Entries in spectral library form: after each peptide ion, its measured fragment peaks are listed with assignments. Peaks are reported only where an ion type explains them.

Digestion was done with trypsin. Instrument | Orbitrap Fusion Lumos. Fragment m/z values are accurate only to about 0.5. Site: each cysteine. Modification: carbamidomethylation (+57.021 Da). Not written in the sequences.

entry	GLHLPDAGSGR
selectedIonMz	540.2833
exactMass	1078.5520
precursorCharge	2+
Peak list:
* 110.1	28 <imm(H)>
* 158.0	3 <y1-NH3>
* 175.1	2 <y1>
* 280.3	5 <a3>
* 290.2	21 <b3-H2O>
* 308.2	82 <b3>
* 359.2	7 <y4-NH3>
* 376.3	6 <y4>
* 421.2	9 <b4>
* 447.2	34 <y5>
* 455.3	6 <y9++>
* 562.2	4 <y6>
* 641.4	2 <y7-H2O>
* 642.2	3 <y7-NH3>
* 659.3	100 <y7>
* 660.4	3 <y7 isotope>
* 772.4	42 <y8>
Reliability: 0.99

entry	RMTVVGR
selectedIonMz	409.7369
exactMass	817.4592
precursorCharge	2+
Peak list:
* 104.1	11 <imm(M)>
* 129.2	11 <a1>
* 157.1	36 <y1-H2O>
* 158.1	45 <y1-NH3>
* 175.2	80 <y1>
* 215.1	38 <y2-NH3>
* 232.1	8 <y2>
* 271.1	20 <b2-NH3>
* 288.2	8 <b2>
* 314.1	24 <y3-NH3>
* 331.2	17 <y3>
* 389.2	14 <b3>
* 430.3	24 <y4>
* 471.1	11 <b4-NH3>
* 488.2	66 <b4>
* 513.3	5 <y5-H2O>
* 531.3	77 <y5>
* 570.3	6 <b5-NH3>
* 587.3	36 <b5>
* 616.3	26 <a6>
* 627.3	10 <b6-NH3>
* 644.3	42 <b6>
* 645.2	11 <b6 isotope>
* 662.3	100 <y6>
Reliability: 0.99

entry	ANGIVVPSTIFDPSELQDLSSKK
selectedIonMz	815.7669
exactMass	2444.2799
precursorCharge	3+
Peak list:
* 120.1	9 <imm(F)>
* 129.1	18 <y1-H2O>
* 169.1	26 <b2-NH3>
* 186.1	45 <b2>
* 215.2	22 <a3>
* 225.1	23 <b3-H2O or y4++>
* 243.1	100 <b3>
* 339.2	47 <y6++ or b4-NH3>
* 356.2	23 <b4>
* 437.2	19 <b5-H2O>
* 438.3	22 <b5-NH3>
* 449.3	18 <y4>
* 455.2	15 <b5>
* 562.2	20 <y5>
* 599.1	9 <y16+++ or b12-H2O++>
* 616.4	25 <y11++>
* 677.3	17 <y6>
* 755.5	9 <b15-H2O++>
* 805.3	19 <y7>
* 898.4	11 <y16++>
* 918.5	14 <y8>
* 946.9	31 <y17++>
* 1231.5	12 <y11>
* 1232.7	9 <y11 isotope>
Reliability: 0.99

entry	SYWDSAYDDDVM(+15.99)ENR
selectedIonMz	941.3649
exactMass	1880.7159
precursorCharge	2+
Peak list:
* 136.1	16 <imm(Y)>
* 157.1	2 <y1-H2O>
* 159.1	100 <imm(W)>
* 175.1	6 <y1>
* 223.1	40 <a2>
* 251.1	10 <b2>
* 289.2	13 <y2>
* 401.1	11 <y3-NH3>
* 418.1	10 <y3>
* 565.2	8 <y4>
* 664.2	10 <y5>
* 779.3	10 <y6>
* 780.4	6 <y6 isotope>
Reliability: 0.99

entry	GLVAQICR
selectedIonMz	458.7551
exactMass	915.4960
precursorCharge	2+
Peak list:
* 143.1	56 <a2>
* 158.0	3 <y1-NH3>
* 171.1	36 <b2>
* 175.1	15 <y1>
* 242.3	3 <a3>
* 270.3	12 <b3>
* 313.2	3 <a4>
* 318.1	8 <y2-NH3>
* 335.2	10 <y2>
* 341.2	2 <b4>
* 431.2	6 <y3-NH3>
* 448.2	18 <y3>
* 449.9	2 <p-H2O++>
* 558.3	3 <y4-H2O>
* 559.2	10 <y4-NH3>
* 576.3	40 <y4>
* 630.3	6 <y5-NH3>
* 647.2	100 <y5>
* 648.3	2 <y5 isotope>
* 746.3	44 <y6>
Reliability: 0.99

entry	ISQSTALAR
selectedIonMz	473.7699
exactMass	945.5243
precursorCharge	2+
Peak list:
* 157.0	7 <y1-H2O>
* 173.1	8 <a2>
* 175.2	17 <y1>
* 183.2	16 <b2-H2O>
* 201.1	8 <b2>
* 228.1	2 <y2-H2O>
* 246.3	9 <y2>
* 399.3	12 <b4-NH3>
* 417.2	62 <y8++>
* 430.3	18 <y4>
* 531.2	20 <y5>
* 588.4	13 <b6>
* 618.3	69 <y6>
* 701.3	10 <b7>
* 729.3	6 <y7-NH3>
* 746.4	44 <y7>
* 815.4	8 <y8-H2O>
* 833.4	100 <y8>
* 834.4	3 <y8 isotope>
Reliability: 0.99